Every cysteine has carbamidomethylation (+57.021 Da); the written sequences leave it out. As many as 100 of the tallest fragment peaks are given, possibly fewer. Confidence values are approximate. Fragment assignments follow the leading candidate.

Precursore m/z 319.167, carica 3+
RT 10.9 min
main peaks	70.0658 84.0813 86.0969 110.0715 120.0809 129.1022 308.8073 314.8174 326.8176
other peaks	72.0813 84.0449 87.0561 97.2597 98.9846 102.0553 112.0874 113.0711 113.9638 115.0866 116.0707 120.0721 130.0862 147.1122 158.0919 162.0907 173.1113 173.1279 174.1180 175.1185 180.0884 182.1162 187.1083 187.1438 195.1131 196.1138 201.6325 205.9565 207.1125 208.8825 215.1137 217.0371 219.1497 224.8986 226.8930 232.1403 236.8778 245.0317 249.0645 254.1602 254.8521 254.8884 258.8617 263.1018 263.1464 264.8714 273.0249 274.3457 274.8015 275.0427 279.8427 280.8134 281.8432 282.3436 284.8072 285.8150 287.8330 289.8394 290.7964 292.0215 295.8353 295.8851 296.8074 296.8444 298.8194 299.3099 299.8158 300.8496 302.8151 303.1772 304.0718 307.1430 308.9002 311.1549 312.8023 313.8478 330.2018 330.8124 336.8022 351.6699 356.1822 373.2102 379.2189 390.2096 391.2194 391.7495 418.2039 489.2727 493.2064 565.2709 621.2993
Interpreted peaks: 175.1185 is y1, 232.1403 is y2, 303.1772 is y3, 418.2039 is y4, 565.2709 is y5, 351.6699 is y6^2, 254.1602 is b2, 391.2194 is b3, 196.1138 is b3^2, 158.0919 is y1-17, 215.1137 is y2-17, 373.2102 is b3-18, 187.1083 is b3-18^2, 70.0658 is immonium P, 110.0715 is immonium H, 112.0874 is immonium R-17, 120.0809 is immonium F
Possible peptides: {"RPHFDAGR": "99%"}
Modified residues: none
Elemental formula: C41H62N16O11
Monoisotopic mass: 954.4784 Da
Explained intensity: 28%
Cleavages seen: 6 of 7
Neutral mass: 954.479 Da
Residues the ladder does not order: R1-P2

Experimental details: Enzyme used for proteolysis: trypsin. Frag. method: HCD.